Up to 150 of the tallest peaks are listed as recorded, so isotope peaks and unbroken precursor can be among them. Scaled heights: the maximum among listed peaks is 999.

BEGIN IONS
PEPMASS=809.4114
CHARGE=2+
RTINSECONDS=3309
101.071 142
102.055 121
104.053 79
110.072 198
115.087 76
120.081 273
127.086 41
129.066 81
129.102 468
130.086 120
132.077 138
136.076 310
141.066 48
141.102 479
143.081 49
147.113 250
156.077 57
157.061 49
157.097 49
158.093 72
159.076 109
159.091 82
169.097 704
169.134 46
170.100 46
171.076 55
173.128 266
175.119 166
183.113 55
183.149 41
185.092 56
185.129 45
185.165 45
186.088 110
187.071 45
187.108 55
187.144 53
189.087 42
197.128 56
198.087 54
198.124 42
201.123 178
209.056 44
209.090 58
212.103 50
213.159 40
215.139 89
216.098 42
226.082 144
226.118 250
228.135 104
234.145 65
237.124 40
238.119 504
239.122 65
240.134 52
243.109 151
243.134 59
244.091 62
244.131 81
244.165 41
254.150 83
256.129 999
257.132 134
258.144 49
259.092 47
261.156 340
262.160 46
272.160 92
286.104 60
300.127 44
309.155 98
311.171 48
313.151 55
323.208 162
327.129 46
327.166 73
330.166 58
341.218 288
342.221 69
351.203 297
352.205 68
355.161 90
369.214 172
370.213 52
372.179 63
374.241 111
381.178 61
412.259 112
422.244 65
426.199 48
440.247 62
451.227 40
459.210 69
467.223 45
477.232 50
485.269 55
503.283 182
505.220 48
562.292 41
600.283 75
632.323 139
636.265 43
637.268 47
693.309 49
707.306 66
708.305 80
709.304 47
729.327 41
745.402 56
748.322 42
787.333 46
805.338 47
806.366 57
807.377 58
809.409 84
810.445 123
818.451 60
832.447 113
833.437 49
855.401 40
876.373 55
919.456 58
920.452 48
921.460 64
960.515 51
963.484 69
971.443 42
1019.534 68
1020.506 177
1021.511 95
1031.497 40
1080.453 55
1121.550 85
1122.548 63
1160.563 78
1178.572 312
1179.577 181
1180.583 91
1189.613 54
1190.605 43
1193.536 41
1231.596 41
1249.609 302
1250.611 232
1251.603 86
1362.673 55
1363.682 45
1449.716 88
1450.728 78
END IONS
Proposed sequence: PASIAGTGMSLEEINK (99%)
PTMs: none
Monoisotopic mass: 1616.8080 Da
Precursor mass error: +0.2 ppm
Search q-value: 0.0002
What each peak is:
- b_3, 256.13
- b_2, 169.10
- b_3-18, 238.12
- a_2, 141.10
- y_1-18, 129.10
- y_2, 261.16
- y_11, 1178.57
- y_12, 1249.61
- b_4-18, 351.20
- a_4, 341.22
- int. SI-28, 173.13
- y_1, 147.11
- y_12 iso1, 1250.61
- y_4, 503.28
- y_11 iso1, 1179.58
- int. SI, 201.12
- y_9, 1020.51
- b_4, 369.21
- int. AG-28, 101.07
- y_5, 632.32
- b_3 iso1, 257.13
- E immonium, 102.06
- y_1-17, 130.09
- y_7, 832.45
- a_5, 412.26
- y_3, 374.24
- int. AS, 159.08
- a_3, 228.14
- y_9 iso1, 1021.51
- int. ASI, 272.16
- y_11 iso2, 1180.58
- int. LE-28, 215.14
- y_14, 1449.72
- y_10, 1121.55
- parent^2, 809.41
- int. ASI-18, 254.15
- y_2-17, 244.13
- int. AG, 129.07
- M immonium, 104.05
- y_11-18, 1160.56
- y_14 iso1, 1450.73
- int. SLEE, 459.21
- a_4 iso1, 342.22
- y_8, 963.48
- b_4-18 iso1, 352.21
- b_3-18 iso1, 239.12
- b_5-18, 422.24
- int. LEE, 372.18
- y_10 iso1, 1122.55
- b_5, 440.25
- int. LE, 243.13
- int. SLE, 330.17
- y_6, 745.40
- y_4-18, 485.27
- int. SI-18, 183.11
- y_13, 1362.67
- int. GTG-18, 198.09
- int. AS-18, 141.07
- int. EE, 259.09
- y_2 iso1, 262.16
- b_2 iso1, 170.10
- int. IA, 185.13
- y_13 iso1, 1363.68
- int. GTG, 216.10
- y_12-18, 1231.60
- b_10-18, 855.40

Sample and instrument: Biological source: Drosophila melanogaster. Digest: trypsin. The spectra come from Q Exactive, and fragmentation was by HCD.